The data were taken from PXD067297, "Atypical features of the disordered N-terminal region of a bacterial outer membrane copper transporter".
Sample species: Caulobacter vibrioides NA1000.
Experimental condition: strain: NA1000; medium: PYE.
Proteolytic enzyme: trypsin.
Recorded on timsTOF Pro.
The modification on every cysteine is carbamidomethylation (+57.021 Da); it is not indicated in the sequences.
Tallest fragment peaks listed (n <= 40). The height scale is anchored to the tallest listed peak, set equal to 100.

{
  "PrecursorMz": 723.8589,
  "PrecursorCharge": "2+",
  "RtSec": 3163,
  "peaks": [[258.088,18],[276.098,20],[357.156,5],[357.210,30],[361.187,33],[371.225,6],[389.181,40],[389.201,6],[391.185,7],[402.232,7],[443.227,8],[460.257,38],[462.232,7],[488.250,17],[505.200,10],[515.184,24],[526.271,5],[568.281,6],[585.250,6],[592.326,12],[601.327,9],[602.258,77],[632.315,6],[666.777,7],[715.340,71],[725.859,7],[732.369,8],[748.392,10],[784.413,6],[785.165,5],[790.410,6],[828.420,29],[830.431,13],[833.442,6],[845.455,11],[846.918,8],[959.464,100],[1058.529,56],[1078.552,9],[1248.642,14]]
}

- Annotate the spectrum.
  959.464 (y8), 602.258 (y5), 715.340 (y6), 1058.529 (y9), 389.181 (b4), 460.257 (a5), 361.187 (a4), 357.210 (internal SGLV), 828.420 (y7), 276.098 (b3), 258.088 (b3-H2O), 488.250 (b5), 845.455 (b8), 505.200 (y4), 732.369 (b7)

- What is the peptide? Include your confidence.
  MSGLVMLLPHGYE
How sure: 0.99

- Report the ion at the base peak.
  The peak at m/z 959.464 is y8: the last 8 residues (MLLPHGYE), charge 1+.